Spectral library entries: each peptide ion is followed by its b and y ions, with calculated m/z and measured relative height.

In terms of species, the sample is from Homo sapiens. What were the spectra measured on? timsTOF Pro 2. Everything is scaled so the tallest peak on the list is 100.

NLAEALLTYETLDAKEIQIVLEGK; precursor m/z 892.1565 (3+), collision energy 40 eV
228.134,67.1 = b2
299.171,77.2 = b3
333.177,47.0 = y3
428.214,100.0 = b4
499.251,61.1 = b5
545.329,47.7 = y5
612.335,35.6 = b6
614.369,65.1 = y11^2
671.882,12.1 = y12^2
725.419,37.6 = b7
728.424,73.1 = y13^2
778.948,83.2 = y14^2
786.472,70.5 = y7
843.470,37.6 = y15^2
899.556,18.1 = y8
925.001,12.8 = y16^2
975.525,59.7 = y17^2
989.530,42.3 = b9
1028.599,38.9 = y9
1032.067,82.6 = y18^2
1065.570,76.5 = b19^2
1088.609,69.8 = y19^2
1124.128,40.3 = y20^2
1156.694,57.7 = y10
1188.649,85.9 = y21^2
1219.620,16.8 = b11
1224.168,63.1 = y22^2
1227.731,21.5 = y11

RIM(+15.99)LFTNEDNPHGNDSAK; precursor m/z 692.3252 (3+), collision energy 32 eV
305.182,63.7 = y3
364.670,64.4 = y7^2
413.196,56.1 = y8^2
417.228,18.5 = b3
527.731,65.0 = y10^2
530.312,15.9 = b4
568.774,63.0 = b9^2
591.273,75.8 = y6
625.795,100.0 = b10^2
677.380,42.0 = b5
728.332,84.1 = y7
742.851,50.3 = b12^2
825.385,48.4 = y8
885.897,64.4 = b15^2
964.931,14.6 = b17^2
1021.514,34.4 = b8
1054.455,51.0 = y10
1136.541,42.7 = b9
1250.583,22.3 = b10

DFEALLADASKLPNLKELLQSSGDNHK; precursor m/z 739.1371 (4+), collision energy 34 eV
263.103,71.4 = b2
372.667,42.8 = y7^2
392.145,39.0 = b3
398.215,81.3 = y3
463.182,75.3 = b4
570.263,26.9 = y5
576.266,100.0 = b5
657.295,61.0 = y6
689.350,37.9 = b6
734.891,62.1 = y13^2
744.327,43.4 = y7
840.439,41.7 = y15^2
872.386,58.8 = y8
896.981,72.5 = y16^2
928.494,62.1 = b17^2
946.452,29.1 = b9
985.470,12.6 = y9
1033.484,24.7 = b10
1040.063,46.7 = y19^2
1041.578,51.1 = b19^2
1097.577,54.9 = y20^2
1133.095,48.3 = y21^2
1189.637,63.2 = y22^2
1227.596,64.8 = y11
1278.663,19.8 = b24^2

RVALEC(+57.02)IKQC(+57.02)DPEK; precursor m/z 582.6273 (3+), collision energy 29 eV
365.189,57.1 = b6^2
373.208,75.1 = y3
440.298,21.1 = b4
549.808,29.5 = b9^2
569.341,45.7 = b5
589.271,36.3 = y9^2
629.823,27.6 = b10^2
648.266,28.9 = y5
653.792,23.9 = y10^2
687.337,100.0 = b11^2
729.371,3.1 = b6
776.324,23.0 = y6
800.385,37.6 = b13^2
842.455,37.6 = b7
904.419,14.9 = y7
970.550,37.3 = b8
1017.503,28.6 = y8

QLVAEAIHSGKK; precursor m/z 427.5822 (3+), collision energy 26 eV
470.764,100.0 = y9^2
520.298,39.1 = y10^2
556.320,18.4 = y5
576.840,48.0 = y11^2
669.404,49.7 = y6
740.441,40.8 = y7
869.484,46.9 = y8
940.521,17.3 = y9

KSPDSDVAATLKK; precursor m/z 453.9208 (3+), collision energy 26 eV
275.208,14.5 = y2
280.692,49.9 = y5^2
315.640,19.6 = b6^2
316.211,36.3 = y6^2
365.745,22.1 = y7^2
388.292,41.4 = y3
466.774,14.8 = y9^2
489.340,15.7 = y4
515.246,24.5 = b5
560.377,47.4 = y5
572.814,43.5 = y11^2
607.325,29.3 = b12^2
616.330,37.8 = y12^2
630.273,83.4 = b6
631.414,100.0 = y6
729.341,39.3 = b7
730.482,35.4 = y7
800.378,21.4 = b8
845.509,35.0 = y8
1047.568,26.9 = y10

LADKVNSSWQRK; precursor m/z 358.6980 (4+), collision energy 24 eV
303.214,51.9 = y2
352.696,83.9 = y5^2
431.272,75.3 = y3
453.233,100.0 = y7^2
566.815,62.4 = y9^2
617.352,57.4 = y4
624.328,13.0 = y10^2
704.384,46.9 = y5
791.416,41.4 = y6
905.459,41.4 = y7
1004.527,46.3 = y8